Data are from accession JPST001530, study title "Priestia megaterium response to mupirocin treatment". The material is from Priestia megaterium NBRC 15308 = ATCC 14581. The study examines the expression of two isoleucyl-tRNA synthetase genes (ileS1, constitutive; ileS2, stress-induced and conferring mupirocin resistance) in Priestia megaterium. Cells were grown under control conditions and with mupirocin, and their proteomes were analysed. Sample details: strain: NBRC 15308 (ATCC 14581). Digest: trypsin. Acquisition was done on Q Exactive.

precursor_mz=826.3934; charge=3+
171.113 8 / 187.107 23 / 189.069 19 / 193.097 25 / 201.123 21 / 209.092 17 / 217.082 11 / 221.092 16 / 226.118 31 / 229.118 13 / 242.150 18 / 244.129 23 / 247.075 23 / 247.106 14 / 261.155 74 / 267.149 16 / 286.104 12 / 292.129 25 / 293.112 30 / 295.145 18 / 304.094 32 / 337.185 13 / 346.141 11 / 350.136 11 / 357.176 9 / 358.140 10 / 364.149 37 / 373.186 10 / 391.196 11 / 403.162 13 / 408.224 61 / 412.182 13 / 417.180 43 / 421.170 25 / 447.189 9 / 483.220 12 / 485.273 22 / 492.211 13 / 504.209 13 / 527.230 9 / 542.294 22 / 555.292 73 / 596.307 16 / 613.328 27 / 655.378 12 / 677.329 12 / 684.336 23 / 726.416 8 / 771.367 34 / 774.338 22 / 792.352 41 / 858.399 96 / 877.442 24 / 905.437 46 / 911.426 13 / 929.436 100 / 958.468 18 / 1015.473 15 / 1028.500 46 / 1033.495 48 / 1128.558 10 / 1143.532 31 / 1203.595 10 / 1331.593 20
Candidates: {"AGYEAGKDIQLGMDVASSEFFNK": "99%"}
Chemical formula: C109H165N27O37S
Precursor error: +0.1 ppm
Intensity explained: 81%
Source protein: Enolase (eno, A0A0B6AWN1)
Observed mass: 2476.158 Da
Marked peaks: internal LG = 171.113, internal GM = 189.069, internal GY-CO = 193.097, internal DI-CO = 201.123, internal SE = 217.082, internal GY = 221.092, internal DI = 229.118, internal IQ = 242.150, y2-NH3 = 244.129, internal MD = 247.075, y2 = 261.155, internal FF-CO = 267.149, b3 = 292.129, internal YE = 293.112, internal FF = 295.145, internal GMD = 304.094, internal MDV = 346.141, internal GYE = 350.136, internal DIQ = 357.176, internal YEA = 364.149, y3-NH3 = 391.196, b4-H2O = 403.162, y3 = 408.224, internal LGMD = 417.180, b4 = 421.170, internal KDIQ = 485.273, b5 = 492.211, y4 = 555.292, b7 = 677.329, y5 = 684.336, y6 = 771.367, b8-H2O = 774.338, b8 = 792.352, y7 = 858.399, a9 = 877.442, b9 = 905.437, y8-H2O = 911.426, y8 = 929.436, y9 = 1028.500, b10 = 1033.495, b11-H2O = 1128.558, y10 = 1143.532, b12 = 1203.595, y12 = 1331.593